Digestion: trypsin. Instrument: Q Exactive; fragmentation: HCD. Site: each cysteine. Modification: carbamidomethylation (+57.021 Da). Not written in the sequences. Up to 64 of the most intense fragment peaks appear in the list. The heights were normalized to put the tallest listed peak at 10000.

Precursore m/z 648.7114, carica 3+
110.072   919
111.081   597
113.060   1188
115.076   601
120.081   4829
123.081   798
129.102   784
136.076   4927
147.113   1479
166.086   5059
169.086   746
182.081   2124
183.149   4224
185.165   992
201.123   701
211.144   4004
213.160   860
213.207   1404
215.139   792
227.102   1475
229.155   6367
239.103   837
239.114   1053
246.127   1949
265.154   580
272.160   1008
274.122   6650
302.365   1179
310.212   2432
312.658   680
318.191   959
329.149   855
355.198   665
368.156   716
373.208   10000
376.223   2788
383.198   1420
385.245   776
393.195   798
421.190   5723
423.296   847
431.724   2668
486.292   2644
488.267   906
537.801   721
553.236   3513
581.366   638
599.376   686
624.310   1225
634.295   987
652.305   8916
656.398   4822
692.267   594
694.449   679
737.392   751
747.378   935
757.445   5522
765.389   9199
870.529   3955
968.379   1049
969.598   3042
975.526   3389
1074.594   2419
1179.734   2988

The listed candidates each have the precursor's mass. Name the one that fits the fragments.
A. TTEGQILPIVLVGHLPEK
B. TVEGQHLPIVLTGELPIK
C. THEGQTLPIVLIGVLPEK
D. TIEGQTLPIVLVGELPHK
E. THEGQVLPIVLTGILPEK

Pick E, THEGQVLPIVLTGILPEK. Matched b and y ions stand at 3 for A, 16 for B, 6 for C, 2 for D and 20 for E.

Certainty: 99%
Annotated peaks:
- 373.208: y3
- 765.389: b7
- 652.305: b6
- 757.445: y7
- 656.398: y6
- 183.149: int LP-CO
- 211.144: int LP
- 870.529: y8
- 553.236: b5
- 975.526: b9
- 969.598: y9
- 1179.734: y11
- 431.724: b8++
- 486.292: y4
- 310.212: int VLP
- 1074.594: b10
- 147.113: y1
- 227.102: int PE
- 383.198: b7++
- 624.310: a6
- 239.114: b2
- 272.160: int LTG
- 185.165: int VL-CO
- 634.295: b6-H2O
- 747.378: b7-H2O
- 110.072: imm. H
- 488.267: b9++
- 213.160: int VL
- 423.296: int VLPI
- 215.139: int LT
- 129.102: y1-H2O
- 385.245: int LTGI
- 737.392: a7
- 537.801: b10++
- 368.156: b3
- 599.376: y5
- 355.198: y3-H2O
- 581.366: y5-H2O